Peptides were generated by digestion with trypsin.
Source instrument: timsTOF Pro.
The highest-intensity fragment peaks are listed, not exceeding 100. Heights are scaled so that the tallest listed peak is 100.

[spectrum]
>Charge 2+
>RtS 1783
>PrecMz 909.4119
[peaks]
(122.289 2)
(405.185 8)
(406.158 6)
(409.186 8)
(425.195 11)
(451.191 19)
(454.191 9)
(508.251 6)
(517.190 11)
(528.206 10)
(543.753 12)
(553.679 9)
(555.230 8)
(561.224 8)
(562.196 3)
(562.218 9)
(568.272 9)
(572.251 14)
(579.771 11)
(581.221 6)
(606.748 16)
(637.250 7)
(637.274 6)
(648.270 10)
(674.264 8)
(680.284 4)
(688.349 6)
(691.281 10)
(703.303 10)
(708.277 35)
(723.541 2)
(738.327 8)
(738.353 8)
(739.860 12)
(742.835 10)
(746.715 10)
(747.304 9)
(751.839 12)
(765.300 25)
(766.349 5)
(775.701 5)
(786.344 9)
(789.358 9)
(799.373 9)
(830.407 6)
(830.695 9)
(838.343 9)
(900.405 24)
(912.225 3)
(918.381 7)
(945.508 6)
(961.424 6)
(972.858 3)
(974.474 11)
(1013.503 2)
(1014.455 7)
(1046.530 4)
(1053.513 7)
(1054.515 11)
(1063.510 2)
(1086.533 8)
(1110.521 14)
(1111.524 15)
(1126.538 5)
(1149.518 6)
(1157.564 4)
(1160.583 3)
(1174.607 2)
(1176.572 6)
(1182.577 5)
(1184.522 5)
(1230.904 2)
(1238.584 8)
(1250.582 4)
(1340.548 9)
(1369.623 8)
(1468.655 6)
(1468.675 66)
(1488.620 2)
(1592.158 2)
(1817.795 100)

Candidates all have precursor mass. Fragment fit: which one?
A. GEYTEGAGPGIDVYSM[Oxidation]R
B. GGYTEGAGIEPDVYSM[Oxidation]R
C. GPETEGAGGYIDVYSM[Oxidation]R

Answer: A, GEYTEGAGPGIDVYSM[Oxidation]R. Matched b and y ions: 10 for A, 3 for B and 3 for C.

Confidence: 90%
Annotated peaks:
  409.186 y(3)+
  508.251 y(4)-CH4SO+
  555.230 y(4)-NH3+
  562.218 b(5)-H2O+
  572.251 y(4)+
  637.250 b(6)+
  680.284 a(7)+
  708.277 b(7)+
  747.304 b(8)-H2O+
  765.300 b(8)+
  786.344 y(6)+
  900.405 precursor-H2O++
  1014.455 b(11)-H2O+
  1046.530 y(10)-CH4SO+
  1053.513 y(9)+
  1110.521 y(10)+
  1111.524 y(10)+ iso1
  1238.584 y(12)+
  1468.675 y(14)+
  1817.795 precursor+